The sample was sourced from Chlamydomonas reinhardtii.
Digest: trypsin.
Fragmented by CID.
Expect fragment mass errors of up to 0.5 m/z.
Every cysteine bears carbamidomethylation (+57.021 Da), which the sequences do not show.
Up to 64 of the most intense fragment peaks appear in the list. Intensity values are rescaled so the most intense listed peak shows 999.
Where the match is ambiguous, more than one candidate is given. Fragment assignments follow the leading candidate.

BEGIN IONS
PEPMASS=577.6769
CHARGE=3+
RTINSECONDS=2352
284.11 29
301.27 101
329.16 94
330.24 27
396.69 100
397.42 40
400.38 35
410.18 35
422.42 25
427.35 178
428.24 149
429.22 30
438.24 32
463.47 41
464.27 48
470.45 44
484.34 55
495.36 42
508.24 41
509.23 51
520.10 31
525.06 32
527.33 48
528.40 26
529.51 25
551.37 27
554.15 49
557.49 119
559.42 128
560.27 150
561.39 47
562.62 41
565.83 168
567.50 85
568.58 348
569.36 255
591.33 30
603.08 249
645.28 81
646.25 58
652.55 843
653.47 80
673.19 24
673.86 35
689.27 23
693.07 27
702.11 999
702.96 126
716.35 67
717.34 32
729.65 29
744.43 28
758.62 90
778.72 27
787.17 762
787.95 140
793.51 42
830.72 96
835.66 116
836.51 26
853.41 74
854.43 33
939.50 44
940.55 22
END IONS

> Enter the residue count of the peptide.
It contains 17 residues.

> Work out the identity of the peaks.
[(567.50, "y10++"), (603.08, "y11++"), (652.55, "y12++"), (702.11, "y13++"), (758.62, "y14++"), (787.17, "y15++"), (830.72, "y16++"), (329.16, "b4"), (527.33, "b6"), (939.50, "b10"), (301.27, "a4"), (940.55, "b10 M+1")]

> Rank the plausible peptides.
#1 ASGLVVAEVLSVKPHPK (very high)

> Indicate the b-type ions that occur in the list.
b4, b6 and b10.